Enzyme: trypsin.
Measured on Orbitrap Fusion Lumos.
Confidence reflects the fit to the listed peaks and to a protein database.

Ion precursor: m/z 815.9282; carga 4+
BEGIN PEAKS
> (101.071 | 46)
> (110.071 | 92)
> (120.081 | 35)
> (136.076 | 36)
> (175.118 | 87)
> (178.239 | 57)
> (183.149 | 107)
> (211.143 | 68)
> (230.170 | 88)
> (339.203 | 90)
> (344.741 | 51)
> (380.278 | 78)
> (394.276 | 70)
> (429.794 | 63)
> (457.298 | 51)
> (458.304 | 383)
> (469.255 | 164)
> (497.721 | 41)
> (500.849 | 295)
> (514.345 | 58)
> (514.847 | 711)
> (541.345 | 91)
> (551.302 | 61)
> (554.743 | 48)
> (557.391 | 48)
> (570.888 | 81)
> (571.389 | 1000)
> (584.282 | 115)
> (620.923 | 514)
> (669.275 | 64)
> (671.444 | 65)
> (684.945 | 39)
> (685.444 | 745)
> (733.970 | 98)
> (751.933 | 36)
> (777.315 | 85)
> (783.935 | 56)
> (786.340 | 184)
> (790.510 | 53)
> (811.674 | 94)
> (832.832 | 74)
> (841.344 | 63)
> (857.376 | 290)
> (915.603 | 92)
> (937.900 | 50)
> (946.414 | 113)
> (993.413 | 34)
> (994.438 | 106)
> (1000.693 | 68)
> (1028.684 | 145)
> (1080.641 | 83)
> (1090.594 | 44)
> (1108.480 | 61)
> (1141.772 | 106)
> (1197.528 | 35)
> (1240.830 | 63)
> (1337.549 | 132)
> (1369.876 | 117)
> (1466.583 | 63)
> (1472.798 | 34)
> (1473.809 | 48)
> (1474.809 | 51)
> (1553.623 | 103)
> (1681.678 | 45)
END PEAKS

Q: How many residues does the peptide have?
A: 26 amino acid residues.

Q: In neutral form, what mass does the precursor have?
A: Applying (m/z − 1.00728) × 4 yields 3259.684 Da.

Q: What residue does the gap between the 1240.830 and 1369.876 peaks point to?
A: The gap is 129.046, which matches glutamate (E), residue mass 129.043.

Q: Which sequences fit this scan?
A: [TMT6plex]-K[TMT6plex]TVAGIIVEPIQSEGGDNHASDDFFR
Confidence: near certain

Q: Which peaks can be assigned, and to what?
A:
imm(Q)	101.071
imm(H)	110.071
imm(F)	120.081
y1	175.118
int. PI-CO	183.149
int. PI	211.143
tag ion	230.170
int. PIQ	339.203
b2^2+	344.741
b3^2+	394.276
b4^2+	429.794
b5^2+	458.304
y3	469.255
y8^2+	497.721
b6^2+	514.847
y9^2+	554.743
b7^2+	571.389
y4	584.282
b8^2+	620.923
y12^2+	669.275
b2-NH3	671.444
b9^2+	685.444
b10^2+	733.970
y14^2+	777.315
y6	786.340
b11^2+	790.510
prec-NH3^4+	811.674
y15-NH3^2+	832.832
y15^2+	841.344
y7	857.376
b5	915.603
y17-NH3^2+	937.900
y17^2+	946.414
y8	994.438
a6	1000.693
b6	1028.684
y9	1108.480
b7	1141.772
b8	1240.830
y12	1337.549
b9	1369.876
y13	1466.583
y14	1553.623
y15	1681.678

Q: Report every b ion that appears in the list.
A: b2, b3, b4, b5, b6, b7, b8, b9, b10 and b11.

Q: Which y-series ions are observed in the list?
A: y1, y3, y4, y6, y7, y8, y9, y12, y13, y14, y15 and y17.

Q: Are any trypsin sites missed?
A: The peptide has 1, after K1.